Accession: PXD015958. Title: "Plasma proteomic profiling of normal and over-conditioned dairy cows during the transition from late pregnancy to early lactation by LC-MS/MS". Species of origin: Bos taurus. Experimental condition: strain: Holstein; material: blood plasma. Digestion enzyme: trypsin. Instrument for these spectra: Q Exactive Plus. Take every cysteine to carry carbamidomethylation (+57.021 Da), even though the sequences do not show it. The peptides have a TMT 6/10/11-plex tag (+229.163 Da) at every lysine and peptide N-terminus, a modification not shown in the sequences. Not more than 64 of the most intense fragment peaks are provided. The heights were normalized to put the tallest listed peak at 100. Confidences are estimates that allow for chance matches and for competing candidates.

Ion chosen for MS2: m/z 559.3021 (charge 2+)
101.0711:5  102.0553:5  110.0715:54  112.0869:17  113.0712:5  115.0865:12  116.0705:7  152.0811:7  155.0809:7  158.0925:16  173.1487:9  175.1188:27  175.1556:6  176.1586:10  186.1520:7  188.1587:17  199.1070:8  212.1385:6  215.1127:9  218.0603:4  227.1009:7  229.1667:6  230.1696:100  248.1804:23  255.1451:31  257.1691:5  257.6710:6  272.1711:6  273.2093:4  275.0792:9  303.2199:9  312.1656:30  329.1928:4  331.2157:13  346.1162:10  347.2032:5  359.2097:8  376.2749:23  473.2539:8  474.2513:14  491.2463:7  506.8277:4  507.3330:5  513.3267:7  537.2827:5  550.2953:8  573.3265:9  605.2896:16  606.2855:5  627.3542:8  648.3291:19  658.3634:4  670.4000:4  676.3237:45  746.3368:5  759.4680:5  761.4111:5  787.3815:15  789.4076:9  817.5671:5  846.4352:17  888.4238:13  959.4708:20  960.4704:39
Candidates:
* TCGGAIGPR (0.99)
PTMs: only the fixed ones
Share of listed intensity explained: 50%
Bond coverage: 7 of 8
Measured neutral mass: 1116.590 Da
Fragment ions:
101.0711:5(unknown)  102.0553:5(unknown)  110.0715:54(unknown)  112.0869:17(immonium R-NH3)  113.0712:5(unknown)  115.0865:12(unknown)  116.0705:7(unknown)  152.0811:7(unknown)  155.0809:7(unknown)  158.0925:16(y1-NH3)  173.1487:9(unknown)  175.1188:27(y1)  175.1556:6(unknown)  176.1586:10(unknown)  186.1520:7(unknown)  188.1587:17(unknown)  199.1070:8(unknown)  212.1385:6(unknown)  215.1127:9(unknown)  218.0603:4(unknown)  227.1009:7(unknown)  229.1667:6(unknown)  230.1696:100(tag ion)  248.1804:23(unknown)  255.1451:31(y2-NH3)  257.1691:5(unknown)  257.6710:6(unknown)  272.1711:6(y2)  273.2093:4(unknown)  275.0792:9(internal CGG)  303.2199:9(a1)  312.1656:30(y3-NH3)  329.1928:4(y3)  331.2157:13(b1)  346.1162:10(internal CGGA)  347.2032:5(unknown)  359.2097:8(unknown)  376.2749:23(unknown)  473.2539:8(unknown)  474.2513:14(unknown)  491.2463:7(b2)  506.8277:4(unknown)  507.3330:5(unknown)  513.3267:7(unknown)  537.2827:5(unknown)  550.2953:8(p-H2O(2+))  573.3265:9(unknown)  605.2896:16(b4)  606.2855:5(unknown)  627.3542:8(y7)  648.3291:19(a5)  658.3634:4(unknown)  670.4000:4(unknown)  676.3237:45(b5)  746.3368:5(unknown)  759.4680:5(unknown)  761.4111:5(a6)  787.3815:15(y8)  789.4076:9(b6)  817.5671:5(unknown)  846.4352:17(b7)  888.4238:13(unknown)  959.4708:20(unknown)  960.4704:39(unknown)